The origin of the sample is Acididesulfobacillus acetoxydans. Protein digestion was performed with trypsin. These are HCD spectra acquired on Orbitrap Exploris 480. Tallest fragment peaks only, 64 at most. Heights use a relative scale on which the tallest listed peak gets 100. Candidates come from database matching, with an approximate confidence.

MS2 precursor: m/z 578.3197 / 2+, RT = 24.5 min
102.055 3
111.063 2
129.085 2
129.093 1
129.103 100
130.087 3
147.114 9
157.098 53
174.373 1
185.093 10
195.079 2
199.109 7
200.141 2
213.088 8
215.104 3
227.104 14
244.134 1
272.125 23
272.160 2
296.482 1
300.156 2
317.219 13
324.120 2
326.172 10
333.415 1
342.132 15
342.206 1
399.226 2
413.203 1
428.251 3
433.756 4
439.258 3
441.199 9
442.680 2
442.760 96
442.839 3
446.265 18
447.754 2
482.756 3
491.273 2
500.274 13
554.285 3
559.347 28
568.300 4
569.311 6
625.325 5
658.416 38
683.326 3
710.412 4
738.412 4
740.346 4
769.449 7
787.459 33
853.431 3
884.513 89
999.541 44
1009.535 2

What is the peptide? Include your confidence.
GVDPEVIEGLK - 99%

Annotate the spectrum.
a2 = 129.10 | y8^2+ = 442.76 | y8 = 884.51 | b2 = 157.10 | y9 = 999.54 | y6 = 658.42 | y7 = 787.46 | y5 = 559.35 | b3 = 272.13 | y4 = 446.27 | internal DPE = 342.13 | internal PE = 227.10 | y9^2+ = 500.27 | y3 = 317.22 | internal DP-CO = 185.09 | internal PEV = 326.17 | internal VDPE = 441.20 | y1 = 147.11 | internal DP = 213.09 | internal PE-CO = 199.11 | y7-H2O = 769.45 | parent-H2O^2+ = 569.31 | internal PEVIEG = 625.33 | y8-H2O^2+ = 433.76 | internal PEVIE = 568.30 | internal PEVI = 439.26 | internal VD = 215.10 | y4-H2O = 428.25 | y1-NH3 = 130.09 | imm E = 102.06 | internal IEG = 300.16 | y9-H2O^2+ = 491.27 | internal DPE-H2O = 324.12 | internal VIEG = 399.23 | internal EVI = 342.21 | a3 = 244.13